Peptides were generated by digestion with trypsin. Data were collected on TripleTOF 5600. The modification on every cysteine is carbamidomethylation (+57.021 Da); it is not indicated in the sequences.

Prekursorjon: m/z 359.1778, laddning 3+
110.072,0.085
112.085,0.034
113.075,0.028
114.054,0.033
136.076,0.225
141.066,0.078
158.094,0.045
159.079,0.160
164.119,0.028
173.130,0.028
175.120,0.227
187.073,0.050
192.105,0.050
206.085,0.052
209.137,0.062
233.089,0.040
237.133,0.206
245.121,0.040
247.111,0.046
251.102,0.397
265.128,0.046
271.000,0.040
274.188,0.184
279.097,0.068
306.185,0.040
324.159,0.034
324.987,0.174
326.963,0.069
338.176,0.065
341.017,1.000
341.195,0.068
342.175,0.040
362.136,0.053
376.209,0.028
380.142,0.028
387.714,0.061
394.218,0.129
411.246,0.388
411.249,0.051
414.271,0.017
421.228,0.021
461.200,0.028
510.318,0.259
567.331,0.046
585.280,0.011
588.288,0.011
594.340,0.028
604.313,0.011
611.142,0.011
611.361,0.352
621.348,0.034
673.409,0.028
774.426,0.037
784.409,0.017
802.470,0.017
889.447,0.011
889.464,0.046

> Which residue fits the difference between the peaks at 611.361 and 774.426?
The gap is 163.065, which matches tyrosine (Y), residue mass 163.063.

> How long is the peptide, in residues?
Residues: 9.

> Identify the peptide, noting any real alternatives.
1) DADYTVHVR: 99%

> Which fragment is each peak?
110.072: Imm-H
136.076: Imm-Y
158.094: y1-NH3
159.079: a2
175.120: y1
187.073: b2
237.133: internal VH
251.102: internal DY-CO
274.188: y2
279.097: internal DY
306.185: y5²⁺
387.714: y6²⁺
394.218: y3-NH3
411.246: y3
510.318: y4
594.340: y5-NH3
611.361: y5
774.426: y6
889.447: y7